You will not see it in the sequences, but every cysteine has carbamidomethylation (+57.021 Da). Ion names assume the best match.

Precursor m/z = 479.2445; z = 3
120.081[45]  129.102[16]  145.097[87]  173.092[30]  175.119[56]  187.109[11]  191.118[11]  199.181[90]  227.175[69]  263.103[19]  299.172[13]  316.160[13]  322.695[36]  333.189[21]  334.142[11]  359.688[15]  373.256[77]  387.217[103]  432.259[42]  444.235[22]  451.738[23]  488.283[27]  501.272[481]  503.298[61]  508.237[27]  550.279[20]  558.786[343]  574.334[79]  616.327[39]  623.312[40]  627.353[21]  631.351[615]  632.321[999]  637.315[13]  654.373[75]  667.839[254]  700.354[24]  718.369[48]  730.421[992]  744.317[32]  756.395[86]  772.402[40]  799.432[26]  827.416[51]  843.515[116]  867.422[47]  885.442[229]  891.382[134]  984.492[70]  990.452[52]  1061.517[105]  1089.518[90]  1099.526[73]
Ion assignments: imm. F at 120.081, a2+ at 145.097, b2+ at 173.092, y1+ at 175.119, int. FD at 263.103, y5++ at 322.695, int. AFD at 334.142, y3+ at 373.256, y6++ at 387.217, y7++ at 451.738, y4+ at 488.283, y8++ at 501.272, y9++ at 558.786, y10-H2O++ at 623.312, y5-NH3+ at 627.353, y10++ at 632.321, y11++ at 667.839, y6-NH3+ at 756.395, y7-NH3+ at 885.442
Potential peptides:
1. TAFDVEERDVVR - 99%
Modified residues: none; Calculated mass: 1434.7103 Da; Error: +0.9 ppm; Matched intensity: 48%; Bond coverage: 10 of 11; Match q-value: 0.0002; Protein match: mitochondrial processing peptidase (PPAR00522_LOCUS13793, A0A7S0V6E6); Protein positions: 393-404; Order not fixed by the main ion series: none
Likely interfering peptide: LLVGAAVGTR (2+, m/z 478.80): b2+ at 227.175, y3+ at 333.189, y4+ at 432.259, y5+ at 503.298, y6+ at 574.334, y7+ at 631.351, y8+ at 730.421

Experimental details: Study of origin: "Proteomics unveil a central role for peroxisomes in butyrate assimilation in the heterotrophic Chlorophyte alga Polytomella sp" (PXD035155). The sample material stems from Polytomella sp. SAG 198.80. Experimental condition: strain: SAG 198.80; material: cells; medium: HBP medium with butyrate (1 gC/L); time: exponential growth phase. The protein sample was treated with trypsin for digestion. Acquired on Q Exactive HF.